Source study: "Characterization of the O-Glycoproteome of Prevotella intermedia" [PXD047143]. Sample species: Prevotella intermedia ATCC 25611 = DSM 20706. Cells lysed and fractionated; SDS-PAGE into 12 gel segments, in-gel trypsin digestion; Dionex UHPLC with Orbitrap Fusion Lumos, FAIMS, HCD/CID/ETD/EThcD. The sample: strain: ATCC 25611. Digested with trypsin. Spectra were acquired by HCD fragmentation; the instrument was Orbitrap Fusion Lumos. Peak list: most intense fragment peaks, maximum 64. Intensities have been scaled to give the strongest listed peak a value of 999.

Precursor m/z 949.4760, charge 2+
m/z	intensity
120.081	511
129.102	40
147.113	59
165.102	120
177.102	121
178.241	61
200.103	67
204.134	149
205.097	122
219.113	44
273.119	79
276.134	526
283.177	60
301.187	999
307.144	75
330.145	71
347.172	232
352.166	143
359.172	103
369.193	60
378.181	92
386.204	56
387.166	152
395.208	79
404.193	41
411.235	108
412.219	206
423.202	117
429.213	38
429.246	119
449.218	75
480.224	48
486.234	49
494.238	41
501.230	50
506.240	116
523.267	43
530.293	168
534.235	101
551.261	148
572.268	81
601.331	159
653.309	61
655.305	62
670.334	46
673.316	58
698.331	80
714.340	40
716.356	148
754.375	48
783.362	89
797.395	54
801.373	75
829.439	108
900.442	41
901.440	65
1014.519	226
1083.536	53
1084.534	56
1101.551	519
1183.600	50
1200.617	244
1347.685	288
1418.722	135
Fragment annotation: 301.187 is y3, 276.134 is internal FQ, 1101.551 is y11, 120.081 is imm F, 1347.685 is y13, 1200.617 is y12, 347.172 is internal FQA, 1014.519 is y10, 412.219 is y4-NH3, 530.293 is y5, 601.331 is y6, 204.134 is y2, 716.356 is y7, 551.261 is b5, 352.166 is b3, 1418.722 is y14, 205.097 is b2, 177.102 is a2, 429.246 is y4, 423.202 is internal FFQ, 829.439 is y8, 411.235 is y4-H2O, 534.235 is b5-NH3, 698.331 is b6, 273.119 is internal SGQ, 200.103 is internal QA, 283.177 is y3-H2O, 147.113 is y1, 1084.534 is y11-NH3, 386.204 is internal SGQI, 797.395 is b7, 1083.536 is y11-H2O, 1183.600 is y12-NH3, 480.224 is b4, 670.334 is a6, 219.113 is internal AF, 523.267 is a5, 494.238 is internal FFQA, 129.102 is y1-H2O
Likeliest peptide: GFFQAFVSGQIDATQPGK
P(correct): 99%
Formula: C87H128N22O26
Mass error: +0.2 ppm
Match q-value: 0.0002
Precursor neutral mass: 1896.937 Da
Order not fixed by the main ion series: G1-F2, G9-Q10